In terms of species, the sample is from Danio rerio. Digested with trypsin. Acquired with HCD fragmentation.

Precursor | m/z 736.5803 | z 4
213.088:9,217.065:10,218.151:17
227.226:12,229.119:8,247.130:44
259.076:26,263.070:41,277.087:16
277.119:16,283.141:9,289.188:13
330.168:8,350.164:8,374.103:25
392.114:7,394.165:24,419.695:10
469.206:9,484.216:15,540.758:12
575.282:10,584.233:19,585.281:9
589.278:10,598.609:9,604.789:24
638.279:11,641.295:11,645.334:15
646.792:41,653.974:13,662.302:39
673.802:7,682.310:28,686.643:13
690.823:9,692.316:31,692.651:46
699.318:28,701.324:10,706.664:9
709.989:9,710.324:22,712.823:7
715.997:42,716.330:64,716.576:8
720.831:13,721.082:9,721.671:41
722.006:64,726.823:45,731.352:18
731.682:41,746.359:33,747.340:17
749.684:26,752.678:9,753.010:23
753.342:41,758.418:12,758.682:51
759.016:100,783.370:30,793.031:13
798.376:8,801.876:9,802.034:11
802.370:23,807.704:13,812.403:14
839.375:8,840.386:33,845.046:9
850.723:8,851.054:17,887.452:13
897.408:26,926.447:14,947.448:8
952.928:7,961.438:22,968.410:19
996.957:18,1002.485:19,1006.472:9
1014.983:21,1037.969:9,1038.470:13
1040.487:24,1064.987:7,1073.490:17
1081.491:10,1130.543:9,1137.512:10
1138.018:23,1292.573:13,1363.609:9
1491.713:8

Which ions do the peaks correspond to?
y2 +DI (247.130) | y3 +M[+15.9949] (394.165) | b5 (585.281) | b6 +N (699.318) | b6^2+ (350.164) | b7 +I (812.403) | b8 +N (926.447) | b9 +N (1040.487) | b10^2+ +H (589.278) | b11 +D (1292.573) | b11^2+ (646.792) | b12 +A (1363.609) | b12^2+ (682.310) | b13 +K (1491.713) | b13^2+ (746.359) | b18^3+ (653.974) | b19^2+ +D (1037.969) | b19^3+ (692.316) | b20^2+ +A (1073.490) | b20^3+ (715.997) | b21^2+ +Q (1137.512) | b21^3+ (758.682) | b22^3+ +F (807.704) | b23^3+ +E (850.723) | y2-H2O (229.119) | y3-CH4SO (330.168) | b11-NH3^2+ (638.279) | b12-NH3^2+ (673.802) | internal PGQ (283.141) | internal EM[+15.9949]D-H2O (374.103) | internal EM[+15.9949]D (392.114) | internal PGQGE (469.206) | internal PGQGED (584.233) | b19^3+ isotope (692.651) | b20^3+ isotope (716.330) | b21^3+ isotope (759.016) | b23^3+ isotope (851.054) | b19^2+ isotope (1038.470) | b21^2+ isotope (1138.018)

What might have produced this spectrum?
RNEANNINNHDAKPGQGEDAQFEM[+15.9949]DI (firm)

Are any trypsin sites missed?
Cleavage did not occur after R1; the total is 1.

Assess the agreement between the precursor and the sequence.
theoretical_mz=736.5785; error=+2.4 ppm.

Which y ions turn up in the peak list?
y2 and y3.

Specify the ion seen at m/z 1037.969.
It is b19^2+ at m/z 1037.969: the first 19 residues (RNEANNINNHDAKPGQGED), charge 2+.